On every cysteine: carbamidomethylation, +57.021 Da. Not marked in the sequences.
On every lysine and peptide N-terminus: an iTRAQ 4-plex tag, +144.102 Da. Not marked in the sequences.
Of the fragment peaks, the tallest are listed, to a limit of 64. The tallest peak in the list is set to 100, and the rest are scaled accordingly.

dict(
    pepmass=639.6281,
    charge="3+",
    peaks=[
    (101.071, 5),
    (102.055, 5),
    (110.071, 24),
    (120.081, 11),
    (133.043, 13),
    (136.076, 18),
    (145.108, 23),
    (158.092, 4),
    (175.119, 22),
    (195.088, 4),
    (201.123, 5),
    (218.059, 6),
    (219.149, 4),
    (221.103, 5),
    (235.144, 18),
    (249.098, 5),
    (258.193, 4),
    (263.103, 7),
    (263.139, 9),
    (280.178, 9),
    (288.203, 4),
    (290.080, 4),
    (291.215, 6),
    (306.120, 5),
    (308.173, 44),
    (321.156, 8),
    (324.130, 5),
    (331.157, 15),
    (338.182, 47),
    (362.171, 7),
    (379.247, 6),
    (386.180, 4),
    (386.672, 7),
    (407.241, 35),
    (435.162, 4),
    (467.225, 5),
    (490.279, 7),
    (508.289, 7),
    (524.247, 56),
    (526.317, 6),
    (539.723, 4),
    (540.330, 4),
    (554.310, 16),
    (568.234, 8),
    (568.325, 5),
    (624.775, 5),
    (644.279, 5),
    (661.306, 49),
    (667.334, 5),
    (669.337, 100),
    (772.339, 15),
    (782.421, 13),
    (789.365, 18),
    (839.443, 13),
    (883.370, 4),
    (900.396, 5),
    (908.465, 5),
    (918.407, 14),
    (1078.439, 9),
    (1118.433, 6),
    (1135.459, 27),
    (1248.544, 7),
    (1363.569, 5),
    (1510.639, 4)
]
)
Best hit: YVFDIGCEQHGEYR [confident, 99%]
Modifications: only the fixed ones; Elemental formula: C82[13C]3H121N22[15N]O26S; Precursor mass error: -1.0 ppm; Protein match: Radial spoke head 1 homolog (Rsph1, Q8VIG3); Protein's organism: Mus musculus; Observed mass: 1915.862 Da
Fragment assignments: 175.12 [y1]; 338.18 [y2]; 467.23 [y3]; 524.25 [y4]; 661.31 [y5]; 331.16 [y5 2+]; 789.37 [y6]; 918.41 [y7]; 1078.44 [y8]; 539.72 [y8 2+]; 1135.46 [y9]; 568.23 [y9 2+]; 1248.54 [y10]; 624.78 [y10 2+]; 1363.57 [y11]; 1510.64 [y12]; 308.17 [b1]; 407.24 [b2]; 554.31 [b3]; 669.34 [b4]; 782.42 [b5]; 839.44 [b6]; 158.09 [y1-NH3]; 321.16 [y2-NH3]; 644.28 [y5-NH3]; 772.34 [y6-NH3]; 386.18 [y6-H2O 2+]; 386.67 [y6-NH3 2+]; 900.40 [y7-H2O]; 1118.43 [y9-NH3]; 280.18 [a1]; 379.25 [a2]; 526.32 [a3]; 195.09 [internal HG]; 218.06 [internal GC]; 263.10 [internal FD]; 290.08 [internal CE]; 306.12 [internal HGE-H2O]; 324.13 [internal HGE]; 362.17 [internal VFD]; 101.07 [immonium Q]; 102.06 [immonium E]; 110.07 [immonium H]; 120.08 [immonium F]; 133.04 [immonium C(cam)]; 136.08 [immonium Y]; 145.11 [intact tag]

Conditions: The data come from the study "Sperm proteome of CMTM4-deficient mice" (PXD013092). The sample was prepared from Mus musculus. Conditions of this sample: material: sperm; itraq mix: Cmtm4 knockout and wild type. Peptides were produced with trypsin as the protease. Run on Q Exactive.